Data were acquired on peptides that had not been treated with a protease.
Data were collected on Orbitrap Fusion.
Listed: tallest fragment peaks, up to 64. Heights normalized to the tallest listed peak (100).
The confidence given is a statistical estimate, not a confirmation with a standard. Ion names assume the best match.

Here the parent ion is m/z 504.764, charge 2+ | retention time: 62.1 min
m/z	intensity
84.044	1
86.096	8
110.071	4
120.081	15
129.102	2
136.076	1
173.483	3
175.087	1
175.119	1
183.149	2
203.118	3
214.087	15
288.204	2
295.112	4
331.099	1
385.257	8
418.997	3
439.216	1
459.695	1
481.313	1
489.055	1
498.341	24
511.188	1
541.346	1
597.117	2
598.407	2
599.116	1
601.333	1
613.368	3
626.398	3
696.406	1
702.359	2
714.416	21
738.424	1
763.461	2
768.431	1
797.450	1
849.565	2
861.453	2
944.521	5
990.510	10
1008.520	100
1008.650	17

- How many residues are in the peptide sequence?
  8 amino acid residues.

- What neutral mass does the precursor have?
  The neutral mass is 1007.513 Da, from (m/z − 1.00728) × 2.

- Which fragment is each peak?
  Imm-L/I 86.096
Imm-F 120.081
y2 288.204
b2 295.112
b7++ 439.216
y4-NH3 481.313
y4 498.341
b4 511.188
y5 613.368
y6-H2O 696.406
y6 714.416
y7-CH4SO 797.450
y7 861.453
parent 1008.520

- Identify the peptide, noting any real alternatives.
  - FM(+15.99)TDPIRI (confidence 98%)